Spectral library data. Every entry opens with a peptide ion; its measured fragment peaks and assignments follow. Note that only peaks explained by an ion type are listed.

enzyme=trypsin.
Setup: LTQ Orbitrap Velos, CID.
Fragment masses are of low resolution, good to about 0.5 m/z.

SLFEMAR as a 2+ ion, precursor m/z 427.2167
173.04 27 a2
201.03 20 b2
246.10 2 y2
327.19 23 y5(2+)
348.22 6 b3
377.16 9 y3
477.26 3 b4
506.23 16 y4
653.31 100 y5
ID confidence: good, 95%

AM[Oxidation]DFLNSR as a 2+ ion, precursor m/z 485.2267
218.95 14 b2
262.05 10 y2
334.05 17 b3
376.13 26 y3
489.22 23 y4
594.24 11 b5
636.36 33 y5
751.28 100 y6
752.29 7 y6 isotope
ID confidence: firm, 99%

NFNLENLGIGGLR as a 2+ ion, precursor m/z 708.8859
245.11 9 b2-17
262.10 19 b2
328.24 10 y3-17
345.25 9 y3
376.25 10 b3
402.27 66 y4
489.18 18 b4
515.39 37 y5
572.40 100 y6
601.39 17 b5-17
618.39 16 b5
651.89 19 y12(2+)
685.48 30 y7
799.54 59 y8
800.67 9 y8 isotope
845.59 34 b7
928.60 76 y9
1015.56 24 b9
1041.66 39 y10
1155.69 58 y11
ID confidence: firm, 99%

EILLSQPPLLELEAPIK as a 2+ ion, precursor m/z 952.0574
338.09 3 b3-18
357.25 2 y3
538.37 4 b5-18
610.46 3 y11(2+)
666.42 5 b6-18
684.35 9 b6
831.17 3 y15(2+)
1122.71 2 y10
1219.73 100 y11
1220.78 14 y11 isotope
1347.79 7 y12
1348.82 3 y12 isotope
1417.80 2 y13-17
1434.88 12 y13
1435.78 2 y13 isotope
1546.88 3 b14
ID confidence: firm, 99%